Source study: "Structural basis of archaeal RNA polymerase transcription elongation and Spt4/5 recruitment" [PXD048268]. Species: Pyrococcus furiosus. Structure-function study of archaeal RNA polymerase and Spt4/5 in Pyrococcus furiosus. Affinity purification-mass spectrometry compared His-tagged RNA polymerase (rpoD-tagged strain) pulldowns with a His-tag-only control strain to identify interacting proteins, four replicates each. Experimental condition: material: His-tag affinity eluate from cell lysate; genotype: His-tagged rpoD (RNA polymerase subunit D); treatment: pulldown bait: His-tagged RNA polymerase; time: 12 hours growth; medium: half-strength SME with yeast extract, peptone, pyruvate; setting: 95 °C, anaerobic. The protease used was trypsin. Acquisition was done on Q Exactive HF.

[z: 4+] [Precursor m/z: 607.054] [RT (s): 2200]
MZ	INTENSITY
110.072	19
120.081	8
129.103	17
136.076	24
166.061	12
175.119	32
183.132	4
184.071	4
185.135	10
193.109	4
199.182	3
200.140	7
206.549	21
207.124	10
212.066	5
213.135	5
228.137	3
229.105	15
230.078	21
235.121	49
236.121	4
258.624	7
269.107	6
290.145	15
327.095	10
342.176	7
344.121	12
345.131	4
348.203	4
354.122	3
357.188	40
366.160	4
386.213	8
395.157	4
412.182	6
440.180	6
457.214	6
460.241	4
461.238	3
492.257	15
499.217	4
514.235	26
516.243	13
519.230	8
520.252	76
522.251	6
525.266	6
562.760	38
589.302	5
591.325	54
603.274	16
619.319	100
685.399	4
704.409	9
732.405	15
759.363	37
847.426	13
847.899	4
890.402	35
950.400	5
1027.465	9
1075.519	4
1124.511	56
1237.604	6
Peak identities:
b5	619.319
b4	520.252
y10	1124.511
a5	591.325
int PH	235.121
b3	357.188
y10^2	562.760
y7	759.363
y8	890.402
y1	175.119
y9^2	514.235
immonium Y	136.076
int DN	230.078
immonium H	110.072
y5	603.274
y2	290.145
a4	492.257
b6	732.405
b7	847.426
y4	516.243
int DNN	344.121
int PH-CO	207.124
a6	704.409
y9	1027.465
y4^2	258.624
int NNL	342.176
int HM	269.107
y11	1237.604
int PHMGV	522.251
b9	1075.519
y4-NH3	499.217
int PHM	366.160
int LPH	348.203
Possible sequences:
  RAEYVIDNNLLPHMGVSPEDR (confidence 0.99)
Modified residues: none | Calculated monoisotopic mass: 2424.1856 Da | Bond coverage: 15 of 20 | From protein: DNA-directed RNA polymerase subunit beta (PF1564, Q8U0M3) | Protein's organism: Pyrococcus furiosus | Measured neutral mass: 2424.187 Da